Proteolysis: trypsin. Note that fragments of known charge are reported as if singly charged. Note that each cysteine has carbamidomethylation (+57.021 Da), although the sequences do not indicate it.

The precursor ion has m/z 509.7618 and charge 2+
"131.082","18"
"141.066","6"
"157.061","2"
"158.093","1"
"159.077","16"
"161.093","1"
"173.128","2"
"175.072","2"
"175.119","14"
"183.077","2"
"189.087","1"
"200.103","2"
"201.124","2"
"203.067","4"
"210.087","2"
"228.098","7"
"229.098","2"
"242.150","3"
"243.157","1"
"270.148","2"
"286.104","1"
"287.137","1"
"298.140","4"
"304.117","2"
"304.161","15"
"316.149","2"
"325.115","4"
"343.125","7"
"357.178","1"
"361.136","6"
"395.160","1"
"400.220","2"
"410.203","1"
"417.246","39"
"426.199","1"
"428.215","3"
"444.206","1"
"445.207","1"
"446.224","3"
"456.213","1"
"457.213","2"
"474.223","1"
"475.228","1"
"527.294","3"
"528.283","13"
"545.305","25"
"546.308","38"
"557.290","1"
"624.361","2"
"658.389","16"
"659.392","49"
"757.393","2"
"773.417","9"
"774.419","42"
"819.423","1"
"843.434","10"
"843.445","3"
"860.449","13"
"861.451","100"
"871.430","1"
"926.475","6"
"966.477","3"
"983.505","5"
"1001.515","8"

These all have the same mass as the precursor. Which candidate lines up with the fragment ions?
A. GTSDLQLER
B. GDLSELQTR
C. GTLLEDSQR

GTSDLQLER, choice A.

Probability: 0.99
Annotation: 417.246: y3; 545.305: y4; 131.082: a2; 159.077: b2; 658.389: y5; 304.161: y2; 175.119: y1; 528.283: y4-NH3; 860.449: y7; 773.417: y6; 343.125: b4-H2O; 228.098: b3-H2O; 361.136: b4; 141.066: b2-H2O; 203.067: internal-SD; 298.140: internal-SDL-H2O; 446.224: a5; 242.150: internal-LQ; 527.294: y4-H2O; 175.072: internal-SD-CO; 316.149: internal-SDL; 400.220: y3-NH3; 304.117: internal-TSD; 456.213: b5-H2O; 161.093: internal-TS-CO; 474.223: b5; 444.206: internal-SDLQ; 287.137: y2-NH3; 158.093: y1-NH3; 189.087: internal-TS; 286.104: internal-TSD-H2O; 357.178: internal-DLQ